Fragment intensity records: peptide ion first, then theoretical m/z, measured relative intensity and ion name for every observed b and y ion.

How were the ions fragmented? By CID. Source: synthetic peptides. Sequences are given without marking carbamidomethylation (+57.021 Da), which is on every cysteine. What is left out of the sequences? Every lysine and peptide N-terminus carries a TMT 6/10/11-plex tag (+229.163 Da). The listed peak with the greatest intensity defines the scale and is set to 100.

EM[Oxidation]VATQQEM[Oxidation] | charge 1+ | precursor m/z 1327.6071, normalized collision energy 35
  506.248   9 (b2)
  605.317   16 (b3)
  652.261   2 (y5)
  676.354   27 (b4)
  723.298   2 (y6)
  777.401   25 (b5)
  822.366   2 (y7)
  905.460   55 (b6)
  969.402   30 (y8)
  1033.519   49 (b7)
  1162.561   100 (b8)

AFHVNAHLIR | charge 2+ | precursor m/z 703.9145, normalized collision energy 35
  288.203   11 (y2)
  301.207   47 (b1)
  305.195   1 (y5^2)
  399.727   9 (b5^2)
  401.287   14 (y3)
  411.751   2 (y7^2)
  435.245   12 (b6^2)
  448.276   42 (b2)
  480.280   10 (y8^2)
  503.775   100 (b7^2)
  538.346   17 (y4)
  553.815   13 (y9^2)
  560.317   73 (b8^2)
  585.335   55 (b3)
  609.383   27 (y5)
  616.859   36 (b9^2)
  684.403   33 (b4)
  723.426   54 (y6)
  798.446   29 (b5)
  822.494   62 (y7)
  869.483   41 (b6)
  959.553   83 (y8)
  1006.542   21 (b7)
  1106.622   70 (y9)
  1119.626   21 (b8)
  1232.710   42 (b9)

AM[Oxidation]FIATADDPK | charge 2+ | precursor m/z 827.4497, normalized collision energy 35
  301.207   1 (b1)
  376.276   6 (y1)
  473.328   100 (y2)
  473.756   5 (y7^2)
  588.355   8 (y3)
  595.311   2 (b3)
  703.382   2 (y4)
  708.395   5 (b4)
  774.419   2 (y5)
  779.432   4 (b5)
  875.467   2 (y6)
  880.480   2 (b6)
  946.504   5 (y7)
  951.517   2 (b7)
  1059.588   2 (y8)
  1066.544   16 (b8)
  1181.571   79 (b9)
  1206.657   1 (y9)

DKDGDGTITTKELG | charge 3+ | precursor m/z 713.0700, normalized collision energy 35
  338.216   1 (y4^2)
  345.197   9 (b1)
  351.731   2 (b2^2)
  409.245   55 (b3^2)
  437.755   3 (b4^2)
  439.263   1 (y6^2)
  495.269   100 (b5^2)
  495.805   44 (y7^2)
  523.780   8 (b6^2)
  546.329   1 (y8^2)
  574.840   23 (y9^2)
  630.845   25 (b8^2)
  632.353   3 (y10^2)
  660.864   8 (y11^2)
  675.424   28 (y4)
  681.369   24 (b9^2)
  702.455   3 (b2)
  731.893   1 (b10^2)
  776.472   14 (y5)
  817.482   4 (b3)
  877.519   30 (y6)
  897.006   14 (y13^2)
  910.522   2 (b11^2)
  975.043   2 (b12^2)
  989.530   13 (b5)
  990.603   53 (y7)
  1046.552   1 (b6)
  1091.651   2 (y8)
  1147.599   3 (b7)
  1148.672   39 (y9)
  1260.684   2 (b8)
  1320.721   15 (y11)

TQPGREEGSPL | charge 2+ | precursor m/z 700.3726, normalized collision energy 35
  229.155   31 (y2)
  316.187   3 (y3)
  331.218   28 (b1)
  385.230   14 (b5^2)
  394.201   3 (y7^2)
  422.712   3 (y8^2)
  449.751   17 (b6^2)
  459.276   64 (b2)
  471.238   22 (y9^2)
  502.251   17 (y5)
  514.272   97 (b7^2)
  535.267   6 (y10^2)
  542.783   17 (b8^2)
  556.329   6 (b3)
  586.299   78 (b9^2)
  613.351   25 (b4)
  631.293   6 (y6)
  634.825   58 (b10^2)
  769.452   6 (b5)
  787.394   3 (y7)
  844.416   8 (y8)
  898.494   3 (b6)
  941.469   100 (y9)
  1027.537   6 (b7)
  1069.527   14 (y10)
  1084.558   8 (b8)
  1171.590   42 (b9)

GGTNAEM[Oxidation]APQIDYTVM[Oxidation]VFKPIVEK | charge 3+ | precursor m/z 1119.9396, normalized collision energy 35
  376.276   19 (y1)
  505.318   6 (y2)
  559.304   12 (b4)
  586.394   12 (y6^2)
  604.387   12 (y3)
  709.463   12 (y8^2)
  759.383   19 (b6)
  814.524   75 (y5)
  906.419   6 (b7)
  964.570   19 (y12^2)
  977.456   38 (b8)
  1022.084   6 (y13^2)
  1074.509   12 (b9)
  1078.626   100 (y14^2)
  1171.781   12 (y6)
  1191.181   25 (y16^2)
  1202.567   6 (b10)
  1226.700   19 (y17^2)
  1272.648   31 (b19^2)
  1315.651   12 (b11)
  1318.850   25 (y7)
  1364.739   12 (y19^2)
  1377.716   12 (b21^2)
  1430.678   19 (b12)
  1491.771   12 (b23^2)
  1564.954   12 (y9)
  1593.742   6 (b13)

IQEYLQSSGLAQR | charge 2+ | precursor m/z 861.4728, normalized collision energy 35
  303.178   2 (y2)
  316.180   6 (y6^2)
  343.254   61 (b1)
  374.215   9 (y3)
  471.313   54 (b2)
  487.299   6 (y4)
  544.320   20 (y5)
  600.355   4 (b3)
  631.352   28 (y6)
  690.349   1 (y12^2)
  763.419   82 (b4)
  846.443   49 (y8)
  876.503   57 (b5)
  959.527   54 (y9)
  1004.561   58 (b6)
  1091.593   21 (b7)
  1122.590   100 (y10)
  1178.625   11 (b8)
  1235.647   21 (b9)
  1251.633   49 (y11)
  1348.731   29 (b10)
  1379.691   99 (y12)
  1419.768   22 (b11)
  1547.827   34 (b12)